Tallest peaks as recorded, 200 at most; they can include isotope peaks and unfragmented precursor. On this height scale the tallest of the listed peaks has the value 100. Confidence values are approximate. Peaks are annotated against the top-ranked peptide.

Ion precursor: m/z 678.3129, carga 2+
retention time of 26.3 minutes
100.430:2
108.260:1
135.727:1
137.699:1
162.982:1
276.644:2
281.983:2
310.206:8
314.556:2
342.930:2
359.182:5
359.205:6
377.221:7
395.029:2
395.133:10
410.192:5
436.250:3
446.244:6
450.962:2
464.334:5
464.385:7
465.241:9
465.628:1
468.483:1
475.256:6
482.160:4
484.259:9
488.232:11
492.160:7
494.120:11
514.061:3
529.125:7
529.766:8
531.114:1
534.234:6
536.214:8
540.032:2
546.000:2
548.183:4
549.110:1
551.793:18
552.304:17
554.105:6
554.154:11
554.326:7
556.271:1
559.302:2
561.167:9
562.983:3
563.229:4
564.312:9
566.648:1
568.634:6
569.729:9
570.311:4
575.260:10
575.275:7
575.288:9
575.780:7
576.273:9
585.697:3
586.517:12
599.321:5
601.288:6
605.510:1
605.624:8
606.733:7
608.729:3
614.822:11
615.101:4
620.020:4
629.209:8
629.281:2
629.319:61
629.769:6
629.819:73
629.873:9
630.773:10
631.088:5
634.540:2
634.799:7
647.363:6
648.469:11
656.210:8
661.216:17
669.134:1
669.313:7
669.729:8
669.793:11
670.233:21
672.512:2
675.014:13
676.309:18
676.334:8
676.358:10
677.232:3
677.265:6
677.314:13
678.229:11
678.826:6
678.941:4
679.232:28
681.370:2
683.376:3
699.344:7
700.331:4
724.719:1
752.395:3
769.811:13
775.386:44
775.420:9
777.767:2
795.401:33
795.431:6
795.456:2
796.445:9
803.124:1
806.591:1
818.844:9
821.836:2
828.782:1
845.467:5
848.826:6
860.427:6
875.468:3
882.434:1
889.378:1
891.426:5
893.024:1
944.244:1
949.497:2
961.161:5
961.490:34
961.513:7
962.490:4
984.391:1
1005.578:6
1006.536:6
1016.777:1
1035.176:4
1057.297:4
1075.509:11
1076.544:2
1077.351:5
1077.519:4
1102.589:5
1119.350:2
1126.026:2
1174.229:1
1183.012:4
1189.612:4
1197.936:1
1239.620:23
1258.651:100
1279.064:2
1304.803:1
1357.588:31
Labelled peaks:
- 395.133: b_3
- 482.160: b_4
- 488.232: y_4
- 563.229: b_5-H2O
- 575.260: y_5
- 629.319: p-H3PO4^2+
- 629.819: p-H3PO4^2+ isotope
- 669.313: p-H2O^2+
- 669.793: p-NH3^2+
- 676.309: y_6
- 683.376: b_7-H3PO4
- 775.386: y_7
- 961.490: y_9
- 962.490: y_9 isotope
- 1075.509: y_10
Sequence: S[+79.9663]LNSVVTSEPDK, 0.99
Mods: phosphorylation on S1 | Elemental formula: C53H91N14O25P | Mass error: +7.0 ppm | Explained intensity: 24% | Protein's organism: Homo sapiens | Measured neutral mass: 1354.611 Da

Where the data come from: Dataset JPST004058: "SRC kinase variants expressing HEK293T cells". Taxonomy: Homo sapiens. Sample conditions: strain: HEK293T; material: cell lysate; extract: TiO2 phosphopeptide enrichment. Protease for the digest: trypsin.